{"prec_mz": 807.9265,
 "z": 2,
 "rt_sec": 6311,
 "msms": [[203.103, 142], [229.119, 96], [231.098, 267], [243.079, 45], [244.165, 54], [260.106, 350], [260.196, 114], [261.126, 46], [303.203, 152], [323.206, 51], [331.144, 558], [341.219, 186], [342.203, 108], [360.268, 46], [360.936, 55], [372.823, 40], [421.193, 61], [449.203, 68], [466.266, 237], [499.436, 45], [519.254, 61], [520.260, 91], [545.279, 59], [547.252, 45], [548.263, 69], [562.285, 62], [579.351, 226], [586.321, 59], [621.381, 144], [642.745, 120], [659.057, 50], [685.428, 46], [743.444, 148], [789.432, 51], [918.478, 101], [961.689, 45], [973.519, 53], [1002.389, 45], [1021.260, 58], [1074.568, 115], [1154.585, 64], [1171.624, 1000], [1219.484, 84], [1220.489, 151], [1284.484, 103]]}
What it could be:
1) MQAIPGVAATHYISR	good
Modified residues: none
Formula: C71H115N21O20S
Calculated monoisotopic mass: 1613.8348 Da
Backbone bonds with an ion: 5 of 14
Taxon: Chlorobaculum tepidum
Stretches of unproven order: M1-Q2, G6-V7, A8-R15
Assigned peaks: 1171.62 y(11); 331.14 b(3); 260.11 b(2); 1074.57 y(10); 918.48 y(8); 586.32 y(11)^2; 243.08 b(2)-NH3

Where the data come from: Biological source: Chlorobaculum tepidum TLS. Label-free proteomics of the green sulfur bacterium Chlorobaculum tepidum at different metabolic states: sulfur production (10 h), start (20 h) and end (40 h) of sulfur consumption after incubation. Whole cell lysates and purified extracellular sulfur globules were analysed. Experimental condition: material: whole cell lysate; time: 40 hours post incubation. The proteins underwent trypsin digestion. Fragmentation was carried out by HCD.